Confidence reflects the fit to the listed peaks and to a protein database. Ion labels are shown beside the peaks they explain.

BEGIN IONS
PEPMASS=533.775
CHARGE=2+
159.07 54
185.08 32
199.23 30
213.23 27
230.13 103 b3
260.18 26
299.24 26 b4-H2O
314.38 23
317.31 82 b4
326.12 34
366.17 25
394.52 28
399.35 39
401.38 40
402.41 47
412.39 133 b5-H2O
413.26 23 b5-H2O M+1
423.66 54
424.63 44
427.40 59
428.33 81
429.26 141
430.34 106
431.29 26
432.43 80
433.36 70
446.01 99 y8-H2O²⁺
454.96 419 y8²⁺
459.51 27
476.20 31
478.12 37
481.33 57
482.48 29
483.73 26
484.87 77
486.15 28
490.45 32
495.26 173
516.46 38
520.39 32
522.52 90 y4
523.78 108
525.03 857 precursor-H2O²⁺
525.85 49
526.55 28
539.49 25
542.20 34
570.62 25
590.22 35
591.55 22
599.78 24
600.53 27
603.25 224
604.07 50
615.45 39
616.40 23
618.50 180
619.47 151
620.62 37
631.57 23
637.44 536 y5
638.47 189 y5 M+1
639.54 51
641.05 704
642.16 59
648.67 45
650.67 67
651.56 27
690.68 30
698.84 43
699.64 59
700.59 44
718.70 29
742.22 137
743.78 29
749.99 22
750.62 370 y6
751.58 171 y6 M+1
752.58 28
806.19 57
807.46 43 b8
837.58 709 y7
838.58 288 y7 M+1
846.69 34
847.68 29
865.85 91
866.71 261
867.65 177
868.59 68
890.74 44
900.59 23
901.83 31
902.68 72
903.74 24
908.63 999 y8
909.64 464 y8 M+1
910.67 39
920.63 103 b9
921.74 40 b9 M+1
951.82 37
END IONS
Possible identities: {"SAASLDDFLK": "very high, 99%"}
Modifications: none
Calculated mass: 1065.5342 Da
Share of listed intensity explained: 53%
Backbone bonds with an ion: 7 of 9
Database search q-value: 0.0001
Order not fixed by the main ion series: S1-A2, D7-F8

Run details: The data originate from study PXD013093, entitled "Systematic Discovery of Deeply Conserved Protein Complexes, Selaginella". This one is from Selaginella moellendorffii. Experimental condition: run type: fraction series; material: green tissue; extract: native protein extract, size exclusion chromatography; fraction: SEC fraction 26. The sample was digested using trypsin. The experiment used Orbitrap Fusion Lumos as its mass spectrometer. Low-resolution MS/MS; allow 0.5 m/z on fragment masses.